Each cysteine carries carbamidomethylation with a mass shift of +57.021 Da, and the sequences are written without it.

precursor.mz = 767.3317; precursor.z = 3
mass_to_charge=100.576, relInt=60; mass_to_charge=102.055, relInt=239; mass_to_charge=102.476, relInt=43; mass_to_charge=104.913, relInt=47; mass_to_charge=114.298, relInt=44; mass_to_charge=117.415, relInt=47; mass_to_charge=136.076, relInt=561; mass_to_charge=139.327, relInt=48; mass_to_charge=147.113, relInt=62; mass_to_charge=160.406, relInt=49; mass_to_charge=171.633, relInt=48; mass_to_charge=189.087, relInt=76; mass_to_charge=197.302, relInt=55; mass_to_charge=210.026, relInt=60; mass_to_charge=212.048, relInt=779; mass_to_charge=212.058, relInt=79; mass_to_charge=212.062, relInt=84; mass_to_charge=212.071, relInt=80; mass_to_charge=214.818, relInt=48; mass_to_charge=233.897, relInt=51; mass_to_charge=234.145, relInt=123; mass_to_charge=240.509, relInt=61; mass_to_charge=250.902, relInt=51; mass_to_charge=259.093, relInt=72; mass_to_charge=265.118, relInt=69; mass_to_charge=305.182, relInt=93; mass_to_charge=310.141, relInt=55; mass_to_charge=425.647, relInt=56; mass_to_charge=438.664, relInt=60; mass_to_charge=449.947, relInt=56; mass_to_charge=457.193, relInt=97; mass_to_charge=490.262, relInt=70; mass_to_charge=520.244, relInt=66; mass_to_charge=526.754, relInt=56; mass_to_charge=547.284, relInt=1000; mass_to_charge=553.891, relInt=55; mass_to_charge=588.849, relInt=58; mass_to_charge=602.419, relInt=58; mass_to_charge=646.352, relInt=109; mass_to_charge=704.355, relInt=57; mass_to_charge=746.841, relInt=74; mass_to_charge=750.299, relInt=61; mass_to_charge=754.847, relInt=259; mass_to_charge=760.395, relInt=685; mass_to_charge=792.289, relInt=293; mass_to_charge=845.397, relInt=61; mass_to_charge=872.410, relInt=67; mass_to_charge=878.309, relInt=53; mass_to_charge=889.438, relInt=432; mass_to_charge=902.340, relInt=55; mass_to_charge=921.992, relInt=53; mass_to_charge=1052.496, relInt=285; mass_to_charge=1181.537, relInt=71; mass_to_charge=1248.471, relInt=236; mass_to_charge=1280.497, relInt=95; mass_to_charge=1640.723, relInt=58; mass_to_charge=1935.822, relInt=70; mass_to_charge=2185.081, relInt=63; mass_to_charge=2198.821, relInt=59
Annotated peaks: 147.113 = y1 | 234.145 = y2 | 305.182 = y3 | 490.262 = y5 | 547.284 = y6 | 646.352 = y7 | 760.395 = y8 | 889.438 = y9 | 1052.496 = y10 | 526.754 = y10++ | 1181.537 = y11 | 754.847 = y14++ | 189.087 = b2 | 792.289 = b7 | 1248.471 = b11 | 872.410 = y9-NH3 | 259.093 = int. EE | 457.193 = int. EEPT | 102.055 = immonium E | 136.076 = immonium Y
Interpretation: TSTEDEEPTEEYENVGNAASK 0.99
Theoretical neutral mass: 2298.9612 Da; Precursor mass error: +5.3 ppm; Matched intensity: 62%; Backbone bonds with an ion: 12 of 20; Source protein: Zinc finger protein 62 homolog (ZFP62, Q8NB50); Protein positions: 6-26; Species: Homo sapiens

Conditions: Biological source: Homo sapiens. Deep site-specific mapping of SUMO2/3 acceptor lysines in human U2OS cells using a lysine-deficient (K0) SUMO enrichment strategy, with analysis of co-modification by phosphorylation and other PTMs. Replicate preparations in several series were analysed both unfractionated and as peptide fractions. Sample details: strain: U2OS; material: cells; method: Q Exactive HF; fraction: F0. Digestion enzyme: trypsin. Fragmented using HCD.